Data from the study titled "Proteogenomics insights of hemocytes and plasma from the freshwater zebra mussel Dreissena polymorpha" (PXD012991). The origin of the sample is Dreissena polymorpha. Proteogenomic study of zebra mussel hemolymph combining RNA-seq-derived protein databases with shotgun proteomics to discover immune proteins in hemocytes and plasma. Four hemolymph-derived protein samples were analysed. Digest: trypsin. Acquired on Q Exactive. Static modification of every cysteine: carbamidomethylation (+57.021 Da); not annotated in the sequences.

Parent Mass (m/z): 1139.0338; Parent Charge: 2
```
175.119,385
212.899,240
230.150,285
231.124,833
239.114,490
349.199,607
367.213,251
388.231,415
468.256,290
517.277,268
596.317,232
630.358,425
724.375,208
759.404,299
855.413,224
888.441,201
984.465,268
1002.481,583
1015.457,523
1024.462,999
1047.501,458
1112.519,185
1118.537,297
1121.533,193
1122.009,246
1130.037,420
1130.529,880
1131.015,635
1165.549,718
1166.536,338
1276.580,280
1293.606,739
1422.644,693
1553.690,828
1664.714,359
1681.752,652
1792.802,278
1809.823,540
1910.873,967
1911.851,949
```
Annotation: 175.119 (y1) | 230.150 (b2) | 239.114 (internal HT) | 349.199 (b3-H2O) | 367.213 (b3) | 388.231 (y3) | 468.256 (b4) | 517.277 (y4) | 596.317 (b5) | 630.358 (y5) | 724.375 (b6) | 759.404 (y6) | 855.413 (b7) | 888.441 (y7) | 984.465 (b8) | 1002.481 (y8) | 1015.457 (y16-H2O++) | 1024.462 (y16++) | 1112.519 (b9) | 1130.037 (parent-H2O++) | 1130.529 (parent-NH3++) | 1165.549 (y9) | 1276.580 (y10-NH3) | 1293.606 (y10) | 1422.644 (y11) | 1553.690 (y12) | 1664.714 (y13-NH3) | 1681.752 (y13) | 1792.802 (y14-NH3) | 1809.823 (y14) | 1910.873 (y15)
First choice: TKHTQQMEQYNEELENVR, 99%
Elemental formula: C94H149N29O35S | Intensity explained: 78% | Measured neutral mass: 2276.053 Da | Order not fixed by the main ion series: T1-K2, N16-V17